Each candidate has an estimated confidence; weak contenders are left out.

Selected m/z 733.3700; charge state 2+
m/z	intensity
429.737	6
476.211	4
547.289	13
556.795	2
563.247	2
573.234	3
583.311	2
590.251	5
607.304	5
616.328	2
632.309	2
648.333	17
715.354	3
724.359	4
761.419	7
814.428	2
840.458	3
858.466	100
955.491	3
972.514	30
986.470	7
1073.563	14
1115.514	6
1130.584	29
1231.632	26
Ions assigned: y5 (547.289); y6 +T (648.333); y7 +L (761.419); y8 +P (858.466); y8++ (429.737); y9 +N (972.514); y10 +T (1073.563); y11 +G (1130.584); y12 +T (1231.632); y8-H2O (840.458); y9-NH3 (955.491); y11-H2O++ (556.795); b5-H2O (476.211); precursor-H2O++ (724.359); int(PLTGVD) (583.311)
Interpretation: YATGTNPLTGVDTR
Assignment confidence: 0.99
Mods: none
Matched intensity: 88%
Bonds covered: 8 of 13
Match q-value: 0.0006
Measured neutral mass: 1464.725 Da

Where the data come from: The sample under study is from Arabidopsis thaliana. enzyme=trypsin. The measurements were made on Q Exactive.